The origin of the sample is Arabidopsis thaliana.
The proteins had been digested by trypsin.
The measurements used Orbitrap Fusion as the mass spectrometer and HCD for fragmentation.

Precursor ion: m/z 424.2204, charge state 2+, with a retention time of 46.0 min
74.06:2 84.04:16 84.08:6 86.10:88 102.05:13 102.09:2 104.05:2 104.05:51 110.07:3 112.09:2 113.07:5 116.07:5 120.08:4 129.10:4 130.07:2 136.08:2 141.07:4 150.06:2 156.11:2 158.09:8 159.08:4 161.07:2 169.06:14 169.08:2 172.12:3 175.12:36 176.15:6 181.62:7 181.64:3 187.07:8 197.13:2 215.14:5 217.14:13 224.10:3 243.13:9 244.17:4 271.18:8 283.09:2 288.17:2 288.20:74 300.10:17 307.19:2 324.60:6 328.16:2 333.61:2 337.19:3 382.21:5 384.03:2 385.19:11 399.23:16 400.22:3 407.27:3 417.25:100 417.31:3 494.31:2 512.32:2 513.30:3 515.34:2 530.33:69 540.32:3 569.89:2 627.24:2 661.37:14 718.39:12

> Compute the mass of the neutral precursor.
Taking the proton mass 1.00728 off the m/z and then multiplying by 2 gives 846.426 Da.

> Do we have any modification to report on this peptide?
None.

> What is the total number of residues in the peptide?
The peptide is 7 residues long.

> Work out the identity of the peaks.
417.25: y3 | 86.10: imm(L/I) | 288.20: y2 | 530.33: y4 | 104.05: imm(M) | 175.12: y1 | 300.10: b3-H2O | 84.04: imm(E-H2O) | 399.23: y3-H2O | 169.06: b2-H2O | 661.37: y5 | 102.05: a1 | 718.39: y6 | 243.13: internal IE | 271.18: y2-NH3 | 158.09: y1-NH3 | 187.07: b2 | 215.14: internal IE-CO | 159.08: a2 | 400.22: y3-NH3 | 513.30: y4-NH3 | 512.32: y4-H2O | 112.09: imm(R-NH3)

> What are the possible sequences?
EGMIELR [0.99]

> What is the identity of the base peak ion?
The peak at m/z 417.25 is y3: the last 3 residues (ELR), charge 1+.

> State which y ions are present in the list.
y1, y2, y3, y4, y5 and y6.

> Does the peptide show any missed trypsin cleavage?
It has none.

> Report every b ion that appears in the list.
b2.